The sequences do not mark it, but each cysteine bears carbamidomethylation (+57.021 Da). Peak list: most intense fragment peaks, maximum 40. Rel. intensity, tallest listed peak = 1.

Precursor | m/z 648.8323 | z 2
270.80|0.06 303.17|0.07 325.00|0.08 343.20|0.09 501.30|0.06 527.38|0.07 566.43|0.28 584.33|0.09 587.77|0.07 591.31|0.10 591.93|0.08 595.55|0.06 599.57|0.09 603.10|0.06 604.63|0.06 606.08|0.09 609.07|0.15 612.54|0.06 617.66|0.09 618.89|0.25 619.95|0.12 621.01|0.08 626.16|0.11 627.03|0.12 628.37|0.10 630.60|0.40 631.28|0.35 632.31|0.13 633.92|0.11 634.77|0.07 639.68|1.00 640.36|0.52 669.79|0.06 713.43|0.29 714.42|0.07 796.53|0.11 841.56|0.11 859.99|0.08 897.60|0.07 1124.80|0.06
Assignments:
303.17	y2+ +HF
501.30	y4+ +TP
713.43	y6+ +PD
841.56	y7+ +K
527.38	y9++ +VL
343.20	b3+ +ENV
584.33	b5+ +LK
796.53	b7+ +PD
897.60	b8+ +T
566.43	b5-H2O+
639.68	parent-H2O++
714.42	y6+ isotope
Best candidate: ENVLKPDTPHF
Estimated probability: 99%
Could also be: none
Precursor error: -0.7 ppm
Matched intensity: 39%
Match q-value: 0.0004
Measured neutral mass: 1295.650 Da
Termini: one end was not made by the enzyme
Stretches of unproven order: E1-N2, P6-D7, H10-F11

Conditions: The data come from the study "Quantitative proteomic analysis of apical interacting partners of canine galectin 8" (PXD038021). The sample derives from Canis lupus familiaris. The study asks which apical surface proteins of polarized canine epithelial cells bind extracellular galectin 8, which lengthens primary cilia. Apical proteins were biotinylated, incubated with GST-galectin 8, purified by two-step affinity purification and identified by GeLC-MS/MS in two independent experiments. Experimental condition: treatment: GST-galectin 8 pull-down; extract: apical biotinylation and two-step affinity purification. The digest was prepared with trypsin. These are CID spectra acquired on LTQ Orbitrap Elite. Low-resolution MS/MS; allow 0.5 m/z on fragment masses.